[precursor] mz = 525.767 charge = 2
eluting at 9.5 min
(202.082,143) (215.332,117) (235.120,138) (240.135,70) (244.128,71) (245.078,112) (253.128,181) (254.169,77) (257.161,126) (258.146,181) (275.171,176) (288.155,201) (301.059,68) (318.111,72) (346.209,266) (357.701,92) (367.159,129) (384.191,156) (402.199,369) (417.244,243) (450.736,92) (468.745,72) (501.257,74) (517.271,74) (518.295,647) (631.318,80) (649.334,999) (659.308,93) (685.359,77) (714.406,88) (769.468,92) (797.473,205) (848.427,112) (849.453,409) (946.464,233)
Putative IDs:
1. NSK(lac)MTAAQK | 90%
Mods: lactylation on K3
Molecular formula: C42H75N13O16S
Intensity explained: 65%
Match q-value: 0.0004
Source protein: Ribonuclease H2 subunit B (RNASEH2B, Q5TBB1)
Ion assignments: y2+ = 275.17; y3+ = 346.21; y4+ = 417.24; y5+ = 518.30; y6+ = 649.33; y7+ = 849.45; y8++ = 468.75; b2+ = 202.08; b3+ = 402.20; y2-H2O+ = 257.16; y2-NH3+ = 258.15; y6-H2O+ = 631.32; b3-H2O+ = 384.19; int(TAA) = 244.13; int(SK(lac)) = 288.16

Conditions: Organism: Homo sapiens. Sample details: strain: HepG2; material: cells; health: hepatoblastoma; genotype: SIRT1 knockout; extract: lysine lactylation peptide enrichment (pan anti-Kla). Digestion of the proteins employed trypsin. How were the spectra acquired? On Q Exactive HF, using HCD.